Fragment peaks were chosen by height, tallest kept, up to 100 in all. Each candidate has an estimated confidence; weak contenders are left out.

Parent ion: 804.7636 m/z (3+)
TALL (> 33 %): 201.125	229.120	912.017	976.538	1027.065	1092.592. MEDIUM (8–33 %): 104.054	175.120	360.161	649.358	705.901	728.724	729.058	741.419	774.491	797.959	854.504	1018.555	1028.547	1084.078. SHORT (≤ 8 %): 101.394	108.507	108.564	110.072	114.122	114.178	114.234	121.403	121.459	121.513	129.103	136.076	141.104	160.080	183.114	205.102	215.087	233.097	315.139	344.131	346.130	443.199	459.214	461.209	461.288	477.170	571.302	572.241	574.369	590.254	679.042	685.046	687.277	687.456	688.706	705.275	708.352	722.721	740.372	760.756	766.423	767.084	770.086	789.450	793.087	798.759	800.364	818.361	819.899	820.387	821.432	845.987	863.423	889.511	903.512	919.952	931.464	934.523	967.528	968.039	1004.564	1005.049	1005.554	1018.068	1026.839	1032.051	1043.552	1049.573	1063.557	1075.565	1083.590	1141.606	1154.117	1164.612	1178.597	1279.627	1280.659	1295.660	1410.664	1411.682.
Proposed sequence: DLMTEDLIALRHDDSLLSAKR [99%]
Modified residues: none | Molecular formula: C102H174N30O35S | Calculated monoisotopic mass: 2411.2479 Da | Matched intensity: 85% | Cleavages seen: 17 of 20 | Protein: CBS domain-containing protein (C3Y92_10330, A0A4P6HNI6) | Location: 6-26 | Neutral mass: 2411.269 Da | Order taken from the database: H12-D13, S18-K20
Fragment matches: y1 (175.120), y4 (461.288), y5 (574.369), y6 (687.456), y7 (774.491), y8 (889.511), y10 (1141.606), y10 2+ (571.302), y11 2+ (649.358), y12 2+ (705.901), y13 2+ (741.419), y14 2+ (797.959), y15 2+ (854.504), y16 2+ (912.017), y17 2+ (976.538), y18 2+ (1027.065), y18 3+ (685.046), y19 2+ (1092.592), y19 3+ (728.724), y20 3+ (766.423), b2 (229.120), b3 (360.161), b4 (461.209), b5 (590.254), b6 (705.275), b7 (818.361), b14 2+ (819.899), b15 2+ (863.423), b16 2+ (919.952), y14-NH3 2+ (789.450), y15-NH3 2+ (845.987), y16-NH3 2+ (903.512), y17-H2O 2+ (967.528), y18-H2O 2+ (1018.068), y18-NH3 2+ (1018.555), y19-H2O 2+ (1083.590), y19-NH3 2+ (1084.078), b4-H2O (443.199), b5-H2O (572.241), b6-H2O (687.277), b7-H2O (800.364), a2 (201.125), parent-H2O 3+ (798.759), internal-MT-CO (205.102), internal-MT-H2O (215.087), internal-MT (233.097), internal-TED (346.130), internal-TEDL (459.214), internal-MTED (477.170), imm M (104.054), imm H (110.072), y19 3+ M+1 (729.058)

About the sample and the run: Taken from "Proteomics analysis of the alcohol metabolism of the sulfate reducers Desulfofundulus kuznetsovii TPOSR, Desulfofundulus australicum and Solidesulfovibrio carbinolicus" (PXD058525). Sample conditions: material: cells; genotype: wild type; treatment: electron donor: ethanol; dose: 20 mM; medium: sulfate basal medium with cobalt and vitamin B12; time: mid-exponential phase. Digestion of the proteins employed trypsin. The peptide ions were fragmented by HCD; the mass spectrometer was Orbitrap Exploris 480.